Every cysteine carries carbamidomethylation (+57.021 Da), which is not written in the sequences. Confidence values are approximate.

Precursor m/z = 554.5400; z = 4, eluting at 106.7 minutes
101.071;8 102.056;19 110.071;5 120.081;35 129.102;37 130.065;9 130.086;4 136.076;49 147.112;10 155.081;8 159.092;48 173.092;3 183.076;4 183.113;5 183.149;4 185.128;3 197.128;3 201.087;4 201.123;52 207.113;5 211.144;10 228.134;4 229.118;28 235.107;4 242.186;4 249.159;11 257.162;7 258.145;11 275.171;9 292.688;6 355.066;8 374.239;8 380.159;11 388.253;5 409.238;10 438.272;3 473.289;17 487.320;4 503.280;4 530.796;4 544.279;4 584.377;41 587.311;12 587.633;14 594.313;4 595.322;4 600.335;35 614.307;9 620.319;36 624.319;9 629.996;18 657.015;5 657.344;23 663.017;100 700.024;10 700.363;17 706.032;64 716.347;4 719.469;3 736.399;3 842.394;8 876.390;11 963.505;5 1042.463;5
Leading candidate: VEVERDNLAEDIMRLREK - 0.90
Elemental formula: C92H159N29O32S; Theoretical neutral mass: 2214.1427 Da; Matched intensity: 41%; Protein: Vimentin (VIM, P08670); Position in protein: 171-188; Taxon: Homo sapiens; Order taken from the database: E4-N7, L8-A9, I12-E17
Labelled peaks: 147.112 y1 +K | 473.289 y7²⁺ | 530.796 y8²⁺ +D | 595.322 y9²⁺ +E | 629.996 y15³⁺ | 663.017 y16³⁺ +V | 706.032 y17³⁺ +E | 229.118 b2 +VE | 842.394 b7 | 129.102 y1-H2O | 130.086 y1-NH3 | 258.145 y2-H2O | 201.123 a2 | 102.056 imm(E)

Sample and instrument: Biological source: Homo sapiens. Sample details: material: peripheral blood mononuclear cells; treatment: inflammatory stimulation plus dexamethasone; extract: nuclear proteins; method: Q Exactive LC-MS/MS. For digestion, trypsin was used. Peptide fragmentation: HCD.